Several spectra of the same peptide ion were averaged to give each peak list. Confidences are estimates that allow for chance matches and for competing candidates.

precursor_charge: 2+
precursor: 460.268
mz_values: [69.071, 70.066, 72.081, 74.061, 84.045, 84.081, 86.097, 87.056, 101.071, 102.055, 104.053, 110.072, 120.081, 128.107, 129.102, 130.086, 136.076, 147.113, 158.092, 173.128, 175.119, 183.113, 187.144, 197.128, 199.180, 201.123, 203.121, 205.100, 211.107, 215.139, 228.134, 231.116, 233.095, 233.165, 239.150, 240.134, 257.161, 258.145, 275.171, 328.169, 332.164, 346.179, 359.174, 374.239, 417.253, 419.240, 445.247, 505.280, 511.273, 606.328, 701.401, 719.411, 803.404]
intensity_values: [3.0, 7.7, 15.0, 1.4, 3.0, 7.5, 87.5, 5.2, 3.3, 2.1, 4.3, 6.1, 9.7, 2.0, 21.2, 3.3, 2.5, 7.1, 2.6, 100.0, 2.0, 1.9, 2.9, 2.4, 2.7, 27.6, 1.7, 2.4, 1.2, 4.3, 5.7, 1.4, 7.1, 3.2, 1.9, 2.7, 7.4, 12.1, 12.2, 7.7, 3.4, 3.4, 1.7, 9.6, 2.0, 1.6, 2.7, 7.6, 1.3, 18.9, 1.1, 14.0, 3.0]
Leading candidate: SLITMVQK [0.99]
Molecular formula: C40H74N10O12S | Matched intensity: 87%
Fragment assignments: 173.128 a2; 86.097 immonium L/I; 201.123 b2; 129.102 y1-H2O; 606.328 y5; 72.081 immonium V; 719.411 y6; 275.171 y2; 258.145 y2-NH3; 374.239 y3; 328.169 internal ITM-H2O; 505.280 y4; 84.081 immonium K-NH3; 257.161 y2-H2O; 233.095 internal TM; 147.113 y1; 228.134 internal VQ; 104.053 immonium M; 215.139 internal IT; 346.179 internal ITM; 332.164 internal TMV; 130.086 y1-NH3; 101.071 immonium Q; 84.045 immonium Q-NH3; 187.144 internal IT-CO; 445.247 internal ITMV; 205.100 internal TM-CO; 197.128 internal IT-H2O; 183.113 b2-H2O; 359.174 internal MVQ; 203.121 internal MV-CO; 74.061 immonium T; 231.116 internal MV; 701.401 y6-H2O

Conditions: Organism: Escherichia coli. Peptide fragmentation: HCD.